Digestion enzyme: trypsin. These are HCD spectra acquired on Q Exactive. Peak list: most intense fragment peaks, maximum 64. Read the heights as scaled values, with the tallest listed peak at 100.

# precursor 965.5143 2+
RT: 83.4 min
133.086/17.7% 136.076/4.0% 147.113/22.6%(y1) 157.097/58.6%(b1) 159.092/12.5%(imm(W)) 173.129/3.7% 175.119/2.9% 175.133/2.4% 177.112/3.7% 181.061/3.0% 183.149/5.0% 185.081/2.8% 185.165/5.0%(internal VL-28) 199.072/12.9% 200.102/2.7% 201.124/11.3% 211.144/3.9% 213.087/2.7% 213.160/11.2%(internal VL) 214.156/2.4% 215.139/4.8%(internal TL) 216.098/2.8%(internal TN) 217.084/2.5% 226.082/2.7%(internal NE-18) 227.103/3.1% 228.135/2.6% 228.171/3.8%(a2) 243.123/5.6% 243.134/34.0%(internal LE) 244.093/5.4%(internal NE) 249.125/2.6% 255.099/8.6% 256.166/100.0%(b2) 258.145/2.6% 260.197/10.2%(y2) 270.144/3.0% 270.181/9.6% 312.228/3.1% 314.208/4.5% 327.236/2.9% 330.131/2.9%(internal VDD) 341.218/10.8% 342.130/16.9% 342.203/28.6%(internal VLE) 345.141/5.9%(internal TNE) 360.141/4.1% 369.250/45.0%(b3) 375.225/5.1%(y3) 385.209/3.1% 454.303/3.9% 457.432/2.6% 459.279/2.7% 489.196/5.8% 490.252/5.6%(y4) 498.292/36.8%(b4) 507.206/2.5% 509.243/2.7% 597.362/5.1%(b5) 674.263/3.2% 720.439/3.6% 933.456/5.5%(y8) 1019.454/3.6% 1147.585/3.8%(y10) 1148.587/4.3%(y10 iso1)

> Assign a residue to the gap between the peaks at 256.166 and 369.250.
Spacing 113.084 -> leucine or isoleucine (L/I), residue mass 113.084.

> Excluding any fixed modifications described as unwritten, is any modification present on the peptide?
Yes. Mods: carbamylation on the N-terminus.

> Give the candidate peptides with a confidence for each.
[+43.0058]-LVLEVWTLTNEVDDLK (0.90)

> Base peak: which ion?
The annotation at m/z 256.166 is b2, which stands for the first 2 residues (LV), charge 1+.

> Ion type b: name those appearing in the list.
b1, b2, b3, b4 and b5.